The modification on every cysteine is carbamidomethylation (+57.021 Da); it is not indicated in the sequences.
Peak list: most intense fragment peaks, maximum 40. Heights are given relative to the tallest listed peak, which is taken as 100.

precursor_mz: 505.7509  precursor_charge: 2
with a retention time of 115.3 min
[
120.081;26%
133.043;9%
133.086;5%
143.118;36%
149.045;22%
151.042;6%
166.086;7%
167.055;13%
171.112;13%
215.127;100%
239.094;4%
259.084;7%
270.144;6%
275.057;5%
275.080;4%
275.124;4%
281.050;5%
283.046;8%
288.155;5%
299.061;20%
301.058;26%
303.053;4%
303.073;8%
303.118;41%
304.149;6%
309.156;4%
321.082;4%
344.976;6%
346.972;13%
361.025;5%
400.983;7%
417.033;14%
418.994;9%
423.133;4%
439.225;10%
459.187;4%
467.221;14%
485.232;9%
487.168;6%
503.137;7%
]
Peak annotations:
  166.086 y1 +F
  171.112 b2 +GL
  423.133 y3-17
  143.118 a2
  120.081 imm(F)
  133.043 imm(C(cam))
Putative IDs: {"GLSSLLCNF": 0.25}

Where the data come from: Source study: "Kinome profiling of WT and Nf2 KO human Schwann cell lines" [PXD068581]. The origin of the sample is Homo sapiens. Experimental condition: strain: hTERT ipn02.3 2lambda Schwann cell line; material: cultured Schwann cells; genotype: NF2 knockout; clone: NF2 knockout clone 3; medium: DMEM with 10% fetal bovine serum; extract: multiplexed kinase inhibitor bead (MIB) enrichment. Digested with trypsin. Instrument: Q Exactive HF, HCD.